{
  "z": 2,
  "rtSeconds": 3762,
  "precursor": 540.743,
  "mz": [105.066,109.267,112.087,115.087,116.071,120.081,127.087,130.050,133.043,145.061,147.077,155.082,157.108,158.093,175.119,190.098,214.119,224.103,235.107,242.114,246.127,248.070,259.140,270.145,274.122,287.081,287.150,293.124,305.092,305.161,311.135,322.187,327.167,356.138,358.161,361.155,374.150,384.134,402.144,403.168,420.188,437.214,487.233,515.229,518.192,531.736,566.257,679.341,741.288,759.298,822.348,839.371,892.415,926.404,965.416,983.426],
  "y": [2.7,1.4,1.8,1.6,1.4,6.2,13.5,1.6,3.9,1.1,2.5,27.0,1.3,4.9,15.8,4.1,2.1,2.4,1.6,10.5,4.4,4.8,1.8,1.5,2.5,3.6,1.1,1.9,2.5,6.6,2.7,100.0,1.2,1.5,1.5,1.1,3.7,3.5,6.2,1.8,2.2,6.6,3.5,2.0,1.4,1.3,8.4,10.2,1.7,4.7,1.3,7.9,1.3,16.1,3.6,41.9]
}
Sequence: PGSC(cam)LEDFR [confident, 99%]
Molecular formula: C45H69N13O16S | Explained intensity: 92% | Bonds covered: 8 of 8 | Observed mass: 1079.471 Da | Cleavage: one end was not made by the enzyme
What each peak is: y1 +R (175.12); y2 +F (322.19); y3 +D (437.21); y4 +E (566.26); y5 +L (679.34); y6 +C(cam) (839.37); y6 2+ (420.19); y7 +S (926.40); y8 +G (983.43); b2 +PG (155.08); b3 +S (242.11); b4 +C(cam) (402.14); b5 +L (515.23); b7 +ED (759.30); y1-H2O (157.11); y1-NH3 (158.09); y2-NH3 (305.16); y6-NH3 (822.35); y8-H2O (965.42); b3-H2O (224.10); b4-H2O (384.13); b7-H2O (741.29); a2 (127.09); a3 (214.12); a4 (374.15); a5 (487.23); prec-H2O 2+ (531.74); int(GS) (145.06); int(C(cam)L-CO) (246.13); int(SC(cam)) (248.07); int(C(cam)L) (274.12); int(GSC(cam)-H2O) (287.08); int(GSC(cam)) (305.09); int(LED) (358.16); int(SC(cam)L) (361.16); int(C(cam)LE) (403.17); int(C(cam)LED) (518.19); immonium R-NH3 (112.09); immonium F (120.08); immonium C(cam) (133.04)

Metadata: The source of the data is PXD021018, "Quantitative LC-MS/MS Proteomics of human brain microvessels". The sample derives from Homo sapiens. Experimental condition: material: brain microvessels; extract: tryptic peptides (FASP). Enzymatic digestion was performed using trypsin. Instrument used: Q Exactive HF. Fragmentation used: HCD.